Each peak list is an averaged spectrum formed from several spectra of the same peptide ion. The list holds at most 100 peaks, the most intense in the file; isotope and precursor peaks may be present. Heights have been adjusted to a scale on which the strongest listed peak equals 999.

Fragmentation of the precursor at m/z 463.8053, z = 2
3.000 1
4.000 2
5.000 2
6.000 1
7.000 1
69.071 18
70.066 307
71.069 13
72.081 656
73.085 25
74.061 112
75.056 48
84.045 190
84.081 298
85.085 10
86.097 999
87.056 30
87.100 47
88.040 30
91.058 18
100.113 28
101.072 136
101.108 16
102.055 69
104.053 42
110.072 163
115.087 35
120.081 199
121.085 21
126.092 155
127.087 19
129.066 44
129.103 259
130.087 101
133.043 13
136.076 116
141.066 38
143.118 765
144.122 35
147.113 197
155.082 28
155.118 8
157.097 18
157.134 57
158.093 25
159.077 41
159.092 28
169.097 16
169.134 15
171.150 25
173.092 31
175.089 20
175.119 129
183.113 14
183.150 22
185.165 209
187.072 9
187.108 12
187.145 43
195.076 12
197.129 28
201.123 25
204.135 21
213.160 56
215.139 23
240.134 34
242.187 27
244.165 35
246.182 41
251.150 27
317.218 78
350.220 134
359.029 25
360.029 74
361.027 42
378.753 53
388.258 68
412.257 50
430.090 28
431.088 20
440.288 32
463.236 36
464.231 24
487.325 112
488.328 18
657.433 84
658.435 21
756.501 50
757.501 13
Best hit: GIVK[+42.0106]VAAVK, 99%
Theoretical neutral mass: 925.5961 Da | Order taken from the database: G1-I2
Assigned peaks: immonium L/I (86.097); a2 (143.118); immonium V (72.081); immonium K-NH3 (84.081); y1-H2O (129.103); int. IV-CO (185.165); y1 (147.113); immonium K(ac)-NH3 (126.092); y5 (487.325); y1-NH3 (130.087); y6 (657.433); y3 (317.218); y4 (388.258); int. IV (213.160); y7²⁺ (378.753); int. K[+42.0106]VAA (412.257); y7 (756.501); immonium L/I+i (87.100); y2 (246.182); y5²⁺ (244.165); a2+i (144.122); b4 (440.288); a3 (242.187); immonium V+i (73.085); y6+i (658.435); y5+i (488.328); immonium K (101.108); y7+i (757.501); immonium K-NH3+i (85.085)

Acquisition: Source organism: Escherichia coli. Acquired with HCD fragmentation.